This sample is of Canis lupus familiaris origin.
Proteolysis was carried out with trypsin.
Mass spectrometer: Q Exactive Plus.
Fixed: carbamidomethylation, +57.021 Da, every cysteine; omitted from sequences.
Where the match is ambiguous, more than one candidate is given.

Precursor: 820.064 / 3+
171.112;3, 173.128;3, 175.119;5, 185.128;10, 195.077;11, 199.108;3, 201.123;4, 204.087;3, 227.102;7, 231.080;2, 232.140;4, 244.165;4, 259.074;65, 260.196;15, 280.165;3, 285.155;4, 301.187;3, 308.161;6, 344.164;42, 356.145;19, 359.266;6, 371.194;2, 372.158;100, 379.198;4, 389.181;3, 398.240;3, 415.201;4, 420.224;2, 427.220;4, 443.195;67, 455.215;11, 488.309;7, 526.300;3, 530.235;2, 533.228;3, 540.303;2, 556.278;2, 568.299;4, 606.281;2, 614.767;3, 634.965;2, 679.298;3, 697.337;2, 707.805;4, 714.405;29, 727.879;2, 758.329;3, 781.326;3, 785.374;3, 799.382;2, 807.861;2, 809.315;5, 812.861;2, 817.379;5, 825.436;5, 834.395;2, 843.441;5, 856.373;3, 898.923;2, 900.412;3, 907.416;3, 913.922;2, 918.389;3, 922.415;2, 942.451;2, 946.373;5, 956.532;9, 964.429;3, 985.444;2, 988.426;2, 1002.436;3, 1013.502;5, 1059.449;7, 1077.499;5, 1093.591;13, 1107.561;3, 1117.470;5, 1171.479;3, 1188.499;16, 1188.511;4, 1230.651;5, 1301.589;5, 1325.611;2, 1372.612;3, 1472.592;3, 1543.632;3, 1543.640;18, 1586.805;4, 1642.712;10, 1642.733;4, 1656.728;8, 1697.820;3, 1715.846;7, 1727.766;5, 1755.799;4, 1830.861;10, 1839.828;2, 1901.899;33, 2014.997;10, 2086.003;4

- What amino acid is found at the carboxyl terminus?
  Lysine, symbol K.

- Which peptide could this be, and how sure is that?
  QMIAIADENQNHHLEPEEVLK (prob. 90%)

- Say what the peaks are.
    260.196 y2
  359.266 y3
  488.309 y4
  714.405 y6
  843.441 y7
  956.532 y8
  1093.591 y9
  1230.651 y10
  1586.805 y13
  1715.846 y14
  1830.861 y15
  1901.899 y16
  2014.997 y17
  2086.003 y18
  825.436 y7-H2O
  727.879 y12-H2O^2+
  1697.820 y14-H2O
  907.416 y15-NH3^2+
  942.451 y16-H2O^2+
  799.382 b14-H2O^2+
  1727.766 b15-NH3
  356.145 internal-EPE
  371.194 internal-AIAD
  455.215 internal-PEEV
  568.299 internal-PEEVL

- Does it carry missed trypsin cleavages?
  There are none.

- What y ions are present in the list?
  y2, y3, y4, y6, y7, y8, y9, y10, y13, y14, y15, y16, y17 and y18.

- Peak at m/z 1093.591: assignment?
  The peak at m/z 1093.591 is assigned to y9, which represents the last 9 residues (HLEPEEVLK), charge 1+.

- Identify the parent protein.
  45 kDa calcium-binding protein (A0A8C0LTK1), residues 321 to 341; number of other genes with the same peptide: 1.